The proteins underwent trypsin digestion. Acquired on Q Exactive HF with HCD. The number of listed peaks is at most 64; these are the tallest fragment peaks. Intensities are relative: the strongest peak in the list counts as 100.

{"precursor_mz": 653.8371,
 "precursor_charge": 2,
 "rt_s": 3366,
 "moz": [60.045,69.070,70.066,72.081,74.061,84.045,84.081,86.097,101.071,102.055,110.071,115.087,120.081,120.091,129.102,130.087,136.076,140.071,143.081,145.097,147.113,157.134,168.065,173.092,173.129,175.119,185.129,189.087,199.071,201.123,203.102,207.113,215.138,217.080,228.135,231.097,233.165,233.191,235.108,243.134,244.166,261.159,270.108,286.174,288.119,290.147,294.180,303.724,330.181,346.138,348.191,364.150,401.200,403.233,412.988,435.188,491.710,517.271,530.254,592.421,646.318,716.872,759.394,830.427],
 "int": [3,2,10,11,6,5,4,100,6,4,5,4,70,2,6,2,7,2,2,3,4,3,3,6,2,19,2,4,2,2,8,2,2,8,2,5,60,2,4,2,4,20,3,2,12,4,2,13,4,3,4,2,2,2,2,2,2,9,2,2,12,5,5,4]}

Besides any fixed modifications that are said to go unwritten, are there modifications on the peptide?
None.

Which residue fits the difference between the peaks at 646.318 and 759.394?
They sit 113.076 apart, and that matches leucine or isoleucine (L/I) (residue mass 113.084).

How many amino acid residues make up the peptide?
The peptide has 11 residues.

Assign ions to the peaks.
175.119 y(1) | 290.147 y(2) | 403.233 y(3) | 517.271 y(4) | 646.318 y(5) | 759.394 y(6) | 830.427 y(7) | 261.159 b(2) | 348.191 b(3) | 330.181 b(3)-H2O | 530.254 b(5)-H2O | 233.165 a(2) | 157.134 internal AI-CO | 185.129 internal AI | 189.087 internal SE-CO | 199.071 internal SE-H2O | 207.113 internal FS-CO | 215.138 internal IE-CO | 217.080 internal SE | 228.135 internal NI | 235.108 internal FS | 243.134 internal IE | 270.108 internal SEA-H2O | 288.119 internal SEA | 346.138 internal FSE-H2O | 364.150 internal FSE | 401.200 internal SEAI | 435.188 internal FSEA | 60.045 imm. S | 84.045 imm. E-H2O | 86.097 imm. L/I | 102.055 imm. E | 120.081 imm. F

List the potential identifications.
LFSEAIENIDR
Confidence in the match: near certain

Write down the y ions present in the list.
y1, y2, y3, y4, y5, y6 and y7.

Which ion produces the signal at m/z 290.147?
The peak at m/z 290.147 is y(2): the last 2 residues (DR), charge 1+.